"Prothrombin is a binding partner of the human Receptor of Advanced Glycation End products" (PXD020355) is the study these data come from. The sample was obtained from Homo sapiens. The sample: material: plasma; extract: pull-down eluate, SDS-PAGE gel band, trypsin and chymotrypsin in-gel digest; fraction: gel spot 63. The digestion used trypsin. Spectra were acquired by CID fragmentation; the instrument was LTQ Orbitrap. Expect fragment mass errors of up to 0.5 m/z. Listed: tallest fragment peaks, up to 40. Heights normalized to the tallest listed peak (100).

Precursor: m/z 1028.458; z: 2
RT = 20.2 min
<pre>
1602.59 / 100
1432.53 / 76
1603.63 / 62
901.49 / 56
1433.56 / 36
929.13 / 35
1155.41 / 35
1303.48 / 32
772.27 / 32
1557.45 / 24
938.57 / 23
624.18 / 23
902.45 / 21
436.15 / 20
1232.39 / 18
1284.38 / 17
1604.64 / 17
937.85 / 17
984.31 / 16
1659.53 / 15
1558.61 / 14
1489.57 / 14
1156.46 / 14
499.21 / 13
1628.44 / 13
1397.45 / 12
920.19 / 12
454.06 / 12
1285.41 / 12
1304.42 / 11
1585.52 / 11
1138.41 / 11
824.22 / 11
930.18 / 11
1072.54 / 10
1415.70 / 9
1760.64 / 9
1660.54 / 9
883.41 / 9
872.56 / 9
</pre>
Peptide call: DKLAAC[Carbamidomethyl]LEGNC[Carbamidomethyl]AEGLGTNY - 0.99
Theoretical neutral mass: 2054.9037 Da
Bond coverage: 14 of 18
Neutral mass: 2054.901 Da
Termini: one end was not made by the enzyme
Interpreted peaks: y4-H2O at 436.15; y4 at 454.06; b5 at 499.21; y6 at 624.18; b7 at 772.27; y8 at 824.22; b8-H2O at 883.41; b8 at 901.49; b8 13C at 902.45; b18++ at 937.85; y9 at 984.31; b10 at 1072.54; y11-NH3 at 1138.41; y11 at 1155.41; y11 13C at 1156.46; b11 at 1232.39; y12 at 1284.38; b12 at 1303.48; b12 13C at 1304.42; y13 at 1397.45; b13 at 1432.53; b13 13C at 1433.56; b14 at 1489.57; y14 at 1557.45; y14 13C at 1558.61; b15-NH3 at 1585.52; b15 at 1602.59; b15 13C at 1603.63; y15 at 1628.44; b16 at 1659.53; b16 13C at 1660.54; b17 at 1760.64